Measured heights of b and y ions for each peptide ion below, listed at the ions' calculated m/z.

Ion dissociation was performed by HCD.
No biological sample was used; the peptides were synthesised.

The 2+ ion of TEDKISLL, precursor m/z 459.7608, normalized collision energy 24
688.424 : 999 [y6+]
132.102 : 490 [y1+]
231.098 : 480 [b2+]
787.420 : 440 [b7+]
674.336 : 260 [b6+]
817.467 : 180 [y7+]
245.186 : 110 [y2+]
394.213 : 90 [b7++]
587.304 : 80 [b5+]
573.397 : 50 [y5+]
474.219 : 40 [b4+]
346.124 : 30 [b3+]
332.218 : 20 [y3+]
337.671 : 20 [b6++]
409.237 : 20 [y7++]
445.302 : 10 [y4+]

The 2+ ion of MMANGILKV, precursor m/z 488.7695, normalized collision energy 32
714.451 : 999 [y7+]
845.491 : 619 [y8+]
246.181 : 500 [y2+]
263.088 : 430 [b2+]
359.265 : 340 [y3+]
643.414 : 260 [y6+]
118.086 : 170 [y1+]
529.371 : 160 [y5+]
334.125 : 120 [b3+]
618.274 : 50 [b6+]
505.190 : 40 [b5+]

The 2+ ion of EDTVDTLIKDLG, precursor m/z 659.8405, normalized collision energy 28
874.488 : 999 [y8+]
432.245 : 906 [y4+]
1130.558 : 647 [b10+]
346.124 : 518 [b3+]
759.461 : 518 [y7+]
245.077 : 500 [b2+]
545.329 : 500 [y5+]
658.413 : 333 [y6+]
973.556 : 259 [y9+]
565.782 : 240 [b10++]
189.123 : 204 [y2+]
1074.604 : 204 [y10+]
445.193 : 130 [b4+]
560.220 : 111 [b5+]
774.352 : 111 [b7+]
304.150 : 74 [y3+]

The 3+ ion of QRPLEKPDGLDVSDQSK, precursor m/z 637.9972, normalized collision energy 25
580.775 : 999 [y11++]
752.441 : 666 [b6+]
775.894 : 666 [b14++]
482.764 : 333 [b8++]
625.330 : 333 [b11++]

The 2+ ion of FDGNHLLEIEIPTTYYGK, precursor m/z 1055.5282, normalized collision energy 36
684.310 : 999 [b6+]
204.134 : 929 [y2+]
367.198 : 879 [y3+]
829.409 : 879 [y7+]
1168.563 : 859 [b10+]
571.226 : 749 [b5+]
926.437 : 639 [b8+]
797.394 : 480 [b7+]
1039.521 : 400 [b9+]
530.261 : 390 [y4+]
631.309 : 320 [y5+]
1281.647 : 310 [b11+]
147.113 : 270 [y1+]
263.103 : 100 [b2+]
584.785 : 90 [b10++]
942.493 : 90 [y8+]

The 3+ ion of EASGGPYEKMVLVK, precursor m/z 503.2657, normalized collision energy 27
610.839 : 999 [y11++]
654.355 : 999 [y12++]
582.328 : 679 [y10++]
553.818 : 330 [y9++]
147.113 : 110 [y1+]
689.874 : 80 [y13++]
246.181 : 70 [y2+]
589.374 : 60 [y5+]
201.087 : 50 [b2+]
458.334 : 50 [y4+]
717.469 : 40 [y6+]
846.512 : 40 [y7+]
505.291 : 30 [y8++]
423.760 : 20 [y7++]
1009.575 : 20 [y8+]

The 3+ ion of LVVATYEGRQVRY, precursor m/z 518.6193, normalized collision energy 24
671.349 : 999 [y11++]
621.815 : 250 [y10++]
213.160 : 180 [b2+]
586.296 : 90 [y9++]
720.883 : 70 [y12++]
312.228 : 20 [b3+]
535.773 : 20 [y8++]